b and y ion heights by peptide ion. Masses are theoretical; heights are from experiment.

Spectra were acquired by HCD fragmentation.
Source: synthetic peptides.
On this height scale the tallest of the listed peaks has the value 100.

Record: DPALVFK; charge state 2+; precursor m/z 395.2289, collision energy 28
147.113 | 48 [y1]
213.087 | 36 [b2]
284.124 | 28 [b3]
294.181 | 81 [y2]
337.715 | 100 [y6^2]
393.250 | 34 [y3]
397.208 | 13 [b4]
496.277 | 4 [b5]
506.334 | 40 [y4]
577.371 | 81 [y5]
674.424 | 11 [y6]

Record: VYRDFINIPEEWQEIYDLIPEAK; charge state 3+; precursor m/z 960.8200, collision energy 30
147.113 | 2 [y1]
218.150 | 19 [y2]
263.139 | 1 [b2]
347.193 | 3 [y3]
397.713 | 1 [b6^2]
419.240 | 1 [b3]
444.245 | 100 [y4]
454.735 | 2 [b7^2]
474.755 | 1 [y8^2]
511.277 | 1 [b8^2]
534.267 | 2 [b4]
557.329 | 6 [y5]
559.803 | 1 [b9^2]
670.413 | 3 [y6]
681.336 | 2 [b5]
688.846 | 1 [b11^2]
781.886 | 1 [b12^2]
785.440 | 4 [y7]
794.420 | 4 [b6]
845.915 | 1 [b13^2]
908.462 | 10 [b7]
930.457 | 1 [y15^2]
948.504 | 8 [y8]
966.978 | 1 [b15^2]
1021.547 | 20 [b8]
1061.588 | 3 [y9]
1106.023 | 1 [b17^2]
1162.565 | 1 [b18^2]
1190.630 | 4 [y10]
1247.642 | 2 [b10]
1318.689 | 2 [y11]
1376.684 | 5 [b11]
1504.768 | 1 [y12]
1562.764 | 1 [b12]
1633.811 | 1 [y13]
1690.822 | 1 [b13]
1859.906 | 1 [y15]

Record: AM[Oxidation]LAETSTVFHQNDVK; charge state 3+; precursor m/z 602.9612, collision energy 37
147.113 | 78 [y1]
219.080 | 100 [b2]
246.181 | 79 [y2]
332.164 | 29 [b3]
444.222 | 7 [y7^2]
475.251 | 16 [y4]
638.320 | 16 [y11^2]
702.841 | 8 [y12^2]
738.360 | 19 [y13^2]
740.369 | 42 [y6]
887.437 | 50 [y7]
986.505 | 21 [y8]
1087.553 | 15 [y9]
1174.585 | 10 [y10]
1275.633 | 11 [y11]

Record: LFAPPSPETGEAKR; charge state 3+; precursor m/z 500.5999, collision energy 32
175.119 | 5 [y1]
187.629 | 1 [y3^2]
261.160 | 27 [b2]
280.661 | 1 [y5^2]
331.185 | 2 [y6^2]
332.197 | 4 [b3]
374.251 | 2 [y3]
429.250 | 1 [b4]
444.233 | 23 [y8^2]
487.749 | 8 [y9^2]
503.294 | 1 [y4]
536.275 | 21 [y10^2]
560.315 | 4 [y5]
584.801 | 100 [y11^2]
613.334 | 1 [b6]
620.320 | 6 [y12^2]
661.363 | 7 [y6]
790.405 | 3 [y7]
887.458 | 21 [y8]
974.490 | 7 [y9]
1071.543 | 26 [y10]

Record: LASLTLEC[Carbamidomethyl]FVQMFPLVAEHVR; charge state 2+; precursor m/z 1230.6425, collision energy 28
175.119 | 38 [y1]
411.246 | 10 [y3]
486.292 | 10 [b5]
540.289 | 13 [y4]
611.326 | 53 [y5]
710.394 | 29 [y6]
920.531 | 100 [y8]
1035.518 | 10 [b9]
1067.600 | 64 [y9]
1198.640 | 55 [y10]
1326.699 | 65 [y11]
1425.767 | 15 [y12]